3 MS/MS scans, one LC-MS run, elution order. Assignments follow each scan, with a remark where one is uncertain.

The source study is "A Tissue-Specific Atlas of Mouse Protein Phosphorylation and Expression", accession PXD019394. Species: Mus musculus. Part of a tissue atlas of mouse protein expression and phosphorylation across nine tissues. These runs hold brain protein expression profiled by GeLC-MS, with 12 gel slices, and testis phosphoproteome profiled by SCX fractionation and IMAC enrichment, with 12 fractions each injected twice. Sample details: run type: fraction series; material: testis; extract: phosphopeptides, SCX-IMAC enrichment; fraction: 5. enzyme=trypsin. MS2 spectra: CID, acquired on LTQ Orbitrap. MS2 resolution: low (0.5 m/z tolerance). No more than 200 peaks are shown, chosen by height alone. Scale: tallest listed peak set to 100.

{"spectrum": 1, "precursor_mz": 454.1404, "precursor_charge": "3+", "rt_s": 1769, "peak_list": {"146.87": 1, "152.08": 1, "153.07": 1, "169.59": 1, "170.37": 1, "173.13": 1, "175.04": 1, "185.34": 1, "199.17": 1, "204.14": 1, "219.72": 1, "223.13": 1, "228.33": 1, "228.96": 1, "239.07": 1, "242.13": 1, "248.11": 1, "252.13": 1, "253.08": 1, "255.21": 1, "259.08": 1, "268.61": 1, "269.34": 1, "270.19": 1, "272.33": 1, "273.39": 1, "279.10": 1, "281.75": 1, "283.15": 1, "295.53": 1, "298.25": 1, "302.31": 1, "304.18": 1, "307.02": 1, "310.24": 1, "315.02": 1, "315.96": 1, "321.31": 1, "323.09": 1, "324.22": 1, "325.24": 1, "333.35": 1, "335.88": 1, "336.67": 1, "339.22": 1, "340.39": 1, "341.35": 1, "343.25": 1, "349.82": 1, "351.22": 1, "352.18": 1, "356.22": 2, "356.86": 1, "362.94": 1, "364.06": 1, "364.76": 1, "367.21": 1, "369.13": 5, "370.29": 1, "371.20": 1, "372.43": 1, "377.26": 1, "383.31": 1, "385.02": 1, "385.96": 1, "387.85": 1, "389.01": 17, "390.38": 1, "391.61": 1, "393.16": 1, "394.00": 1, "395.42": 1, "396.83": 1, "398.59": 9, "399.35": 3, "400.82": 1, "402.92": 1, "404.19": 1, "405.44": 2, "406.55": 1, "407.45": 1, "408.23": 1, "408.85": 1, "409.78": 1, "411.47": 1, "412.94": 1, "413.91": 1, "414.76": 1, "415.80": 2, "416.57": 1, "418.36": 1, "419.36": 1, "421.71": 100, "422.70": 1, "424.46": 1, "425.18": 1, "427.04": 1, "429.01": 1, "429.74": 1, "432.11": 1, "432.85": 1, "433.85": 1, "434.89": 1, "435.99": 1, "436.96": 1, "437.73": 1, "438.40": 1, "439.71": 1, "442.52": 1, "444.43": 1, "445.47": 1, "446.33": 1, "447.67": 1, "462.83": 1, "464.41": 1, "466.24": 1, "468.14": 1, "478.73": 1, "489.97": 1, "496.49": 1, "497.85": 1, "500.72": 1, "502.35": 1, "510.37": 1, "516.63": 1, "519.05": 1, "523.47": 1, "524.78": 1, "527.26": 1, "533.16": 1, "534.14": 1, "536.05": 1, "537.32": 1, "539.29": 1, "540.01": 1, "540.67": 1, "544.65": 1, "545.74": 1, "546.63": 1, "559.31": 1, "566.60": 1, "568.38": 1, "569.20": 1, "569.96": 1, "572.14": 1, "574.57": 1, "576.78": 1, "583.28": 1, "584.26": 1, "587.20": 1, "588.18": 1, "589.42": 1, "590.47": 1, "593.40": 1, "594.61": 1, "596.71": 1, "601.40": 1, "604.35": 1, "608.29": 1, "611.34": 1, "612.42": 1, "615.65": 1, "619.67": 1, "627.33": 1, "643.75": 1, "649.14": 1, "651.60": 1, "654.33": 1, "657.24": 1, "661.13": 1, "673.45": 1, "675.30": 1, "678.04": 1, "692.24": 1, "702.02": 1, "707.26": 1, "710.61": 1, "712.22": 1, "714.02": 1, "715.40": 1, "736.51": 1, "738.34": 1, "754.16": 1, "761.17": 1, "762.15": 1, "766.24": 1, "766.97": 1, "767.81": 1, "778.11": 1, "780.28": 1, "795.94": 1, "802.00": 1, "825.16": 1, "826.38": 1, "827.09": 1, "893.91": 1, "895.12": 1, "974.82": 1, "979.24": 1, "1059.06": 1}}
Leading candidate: unassigned

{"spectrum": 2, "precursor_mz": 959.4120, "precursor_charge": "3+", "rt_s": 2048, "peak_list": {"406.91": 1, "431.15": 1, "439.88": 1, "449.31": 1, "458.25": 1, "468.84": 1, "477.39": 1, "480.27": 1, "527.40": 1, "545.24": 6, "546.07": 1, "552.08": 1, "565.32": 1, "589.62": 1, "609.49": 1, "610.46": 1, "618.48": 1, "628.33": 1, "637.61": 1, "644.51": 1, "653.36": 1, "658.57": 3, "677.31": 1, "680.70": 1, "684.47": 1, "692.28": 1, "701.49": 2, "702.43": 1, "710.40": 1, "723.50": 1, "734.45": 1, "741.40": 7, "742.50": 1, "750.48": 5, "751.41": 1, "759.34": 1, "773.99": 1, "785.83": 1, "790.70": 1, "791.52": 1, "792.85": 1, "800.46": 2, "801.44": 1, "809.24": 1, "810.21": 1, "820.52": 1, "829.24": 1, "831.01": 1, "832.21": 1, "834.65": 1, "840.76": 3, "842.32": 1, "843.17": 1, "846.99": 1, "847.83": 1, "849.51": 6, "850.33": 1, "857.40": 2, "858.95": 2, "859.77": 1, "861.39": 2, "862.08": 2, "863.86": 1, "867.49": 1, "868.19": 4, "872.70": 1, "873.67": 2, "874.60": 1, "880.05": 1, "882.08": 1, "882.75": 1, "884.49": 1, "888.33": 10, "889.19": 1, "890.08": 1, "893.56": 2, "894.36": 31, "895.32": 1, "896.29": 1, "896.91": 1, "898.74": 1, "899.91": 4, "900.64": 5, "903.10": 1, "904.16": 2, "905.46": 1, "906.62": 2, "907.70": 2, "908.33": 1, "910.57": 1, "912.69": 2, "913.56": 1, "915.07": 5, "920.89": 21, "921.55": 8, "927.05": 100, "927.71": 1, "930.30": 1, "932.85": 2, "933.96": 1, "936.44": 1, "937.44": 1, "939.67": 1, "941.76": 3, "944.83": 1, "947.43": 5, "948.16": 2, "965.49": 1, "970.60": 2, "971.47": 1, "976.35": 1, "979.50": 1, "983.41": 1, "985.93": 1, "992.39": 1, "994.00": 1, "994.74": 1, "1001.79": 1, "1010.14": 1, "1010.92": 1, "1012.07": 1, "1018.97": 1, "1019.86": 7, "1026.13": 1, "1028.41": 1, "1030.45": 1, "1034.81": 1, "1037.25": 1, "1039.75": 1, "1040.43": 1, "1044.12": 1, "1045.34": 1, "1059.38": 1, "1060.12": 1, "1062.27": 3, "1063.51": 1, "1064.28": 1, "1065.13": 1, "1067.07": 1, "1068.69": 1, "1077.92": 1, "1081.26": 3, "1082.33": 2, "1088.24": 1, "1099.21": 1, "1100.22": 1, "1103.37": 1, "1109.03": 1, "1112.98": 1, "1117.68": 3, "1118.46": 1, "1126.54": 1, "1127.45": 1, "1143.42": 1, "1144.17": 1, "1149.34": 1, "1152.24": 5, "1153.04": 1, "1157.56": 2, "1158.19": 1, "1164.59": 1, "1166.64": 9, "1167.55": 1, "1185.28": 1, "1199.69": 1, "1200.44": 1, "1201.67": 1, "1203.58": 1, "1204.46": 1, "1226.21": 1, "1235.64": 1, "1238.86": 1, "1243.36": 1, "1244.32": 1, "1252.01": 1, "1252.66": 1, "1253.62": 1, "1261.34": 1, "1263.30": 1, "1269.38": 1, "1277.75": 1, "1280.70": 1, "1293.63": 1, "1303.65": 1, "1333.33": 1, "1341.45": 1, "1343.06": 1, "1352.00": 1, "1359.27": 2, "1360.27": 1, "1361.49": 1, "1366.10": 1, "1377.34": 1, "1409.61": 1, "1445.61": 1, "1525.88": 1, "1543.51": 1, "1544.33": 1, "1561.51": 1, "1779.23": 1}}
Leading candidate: TGTFS(+79.97)PQRGS(+79.97)PTPSPRPGS(+79.97)PVPGSER
Certainty: 0.45
Lower-ranked matches: TGTFS(+79.97)PQRGSPT(+79.97)PSPRPGS(+79.97)PVPGSER 0.15; TGT(+79.97)FSPQRGS(+79.97)PTPSPRPGS(+79.97)PVPGSER 0.10; T(+79.97)GTFSPQRGS(+79.97)PTPSPRPGS(+79.97)PVPGSER 0.05; anything else 0.25
The peaks do not settle the modification site.
Assignments under the best match:
* 545.24 = y5
* 741.40 = y7
* 1062.27 = y10
* 658.57 = y12 2+
* 750.48 = y14 2+
* 849.51 = y16 2+
* 1152.24 = y21 2+
* 1166.64 = b21 2+
* 800.46 = y16-H3PO4 2+
* 912.69 = y18-H3PO4 2+
* 857.40 = b8-H3PO4
* 1081.26 = b10-H3PO4
* 858.95 = b16-H3PO4 2+
* 1019.86 = b19-H3PO4 2+
* 1117.68 = b21-H3PO4 2+
* 1157.56 = b21-H2O 2+
* 927.05 = precursor-H3PO4 3+
* 546.07 = y5 13C
* 742.50 = y7 13C
* 1082.33 = b10-H3PO4 13C

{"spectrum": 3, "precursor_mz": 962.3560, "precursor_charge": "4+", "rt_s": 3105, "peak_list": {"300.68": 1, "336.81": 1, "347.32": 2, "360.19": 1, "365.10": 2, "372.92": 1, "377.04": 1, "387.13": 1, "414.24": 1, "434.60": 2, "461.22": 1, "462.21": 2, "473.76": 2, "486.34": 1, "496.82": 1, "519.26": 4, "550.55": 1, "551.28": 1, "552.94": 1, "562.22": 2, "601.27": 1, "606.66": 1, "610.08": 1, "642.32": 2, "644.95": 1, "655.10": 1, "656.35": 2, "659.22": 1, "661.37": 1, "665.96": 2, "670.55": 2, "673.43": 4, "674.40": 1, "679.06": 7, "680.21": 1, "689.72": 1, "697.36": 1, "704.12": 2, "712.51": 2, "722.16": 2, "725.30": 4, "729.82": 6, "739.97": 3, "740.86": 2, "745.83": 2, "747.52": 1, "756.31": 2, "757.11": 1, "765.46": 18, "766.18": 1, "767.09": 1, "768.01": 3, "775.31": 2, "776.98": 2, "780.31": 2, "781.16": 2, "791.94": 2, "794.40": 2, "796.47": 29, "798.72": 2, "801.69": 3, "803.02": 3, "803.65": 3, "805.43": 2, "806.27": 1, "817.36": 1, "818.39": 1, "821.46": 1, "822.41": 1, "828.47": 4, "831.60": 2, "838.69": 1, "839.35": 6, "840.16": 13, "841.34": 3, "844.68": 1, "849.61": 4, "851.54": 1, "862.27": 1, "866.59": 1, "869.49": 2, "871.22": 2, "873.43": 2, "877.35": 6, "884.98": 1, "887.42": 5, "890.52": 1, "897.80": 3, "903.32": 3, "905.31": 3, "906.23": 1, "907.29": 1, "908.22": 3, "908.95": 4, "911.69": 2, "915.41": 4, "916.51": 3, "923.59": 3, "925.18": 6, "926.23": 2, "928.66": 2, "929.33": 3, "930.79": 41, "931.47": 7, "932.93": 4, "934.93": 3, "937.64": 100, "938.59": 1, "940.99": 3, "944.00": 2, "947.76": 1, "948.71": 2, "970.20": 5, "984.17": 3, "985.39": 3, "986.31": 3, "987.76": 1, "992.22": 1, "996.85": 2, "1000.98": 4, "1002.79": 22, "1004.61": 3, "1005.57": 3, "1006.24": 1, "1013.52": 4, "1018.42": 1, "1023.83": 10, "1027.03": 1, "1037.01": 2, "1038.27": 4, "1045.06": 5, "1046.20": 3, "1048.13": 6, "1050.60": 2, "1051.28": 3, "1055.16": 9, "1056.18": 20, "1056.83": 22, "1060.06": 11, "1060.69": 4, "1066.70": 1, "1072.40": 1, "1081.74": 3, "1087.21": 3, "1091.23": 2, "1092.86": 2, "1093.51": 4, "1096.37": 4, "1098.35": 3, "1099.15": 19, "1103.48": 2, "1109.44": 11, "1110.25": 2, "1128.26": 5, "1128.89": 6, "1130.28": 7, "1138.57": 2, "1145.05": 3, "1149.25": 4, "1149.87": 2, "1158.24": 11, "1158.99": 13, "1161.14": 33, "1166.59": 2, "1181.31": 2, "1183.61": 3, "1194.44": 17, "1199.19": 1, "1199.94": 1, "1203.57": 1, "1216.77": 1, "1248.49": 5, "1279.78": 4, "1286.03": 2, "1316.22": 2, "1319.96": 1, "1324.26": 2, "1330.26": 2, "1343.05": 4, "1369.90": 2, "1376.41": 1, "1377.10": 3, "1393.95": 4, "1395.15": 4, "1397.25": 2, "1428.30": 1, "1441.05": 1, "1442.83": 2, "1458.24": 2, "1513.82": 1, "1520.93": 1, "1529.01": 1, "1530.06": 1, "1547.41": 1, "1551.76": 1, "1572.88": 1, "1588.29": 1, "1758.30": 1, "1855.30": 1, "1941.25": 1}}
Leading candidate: NSYWQC(+57.02)SEC(+57.02)DQAGS(+79.97)S(+79.97)DMEAEMAMETLPDGTKR at M+2
Certainty: 0.85
Lower-ranked matches: NSYWQC(+57.02)SEC(+57.02)DQAGS(+79.97)SDMEAEMAMET(+79.97)LPDGTKR at M+2 0.05
The peaks do not settle the modification site.
Assignments under the best match:
* 887.42 = y8
* 840.16 = y15 2+
* 905.31 = y16 2+
* 1158.24 = y20 2+
* 1194.44 = y21 2+
* 796.47 = y21 3+
* 930.79 = y24 3+
* 1002.79 = y26 3+
* 1056.18 = y27 3+
* 1161.14 = y29 3+
* 365.10 = b3
* 679.06 = b5
* 1055.16 = b8
* 1330.26 = b10
* 765.46 = b12 2+
* 1109.44 = y20-H3PO4 2+
* 908.22 = b7-H2O
* 1099.15 = b18-H3PO4 2+
* 937.64 = precursor-H3PO4 4+
* 680.21 = b5 13C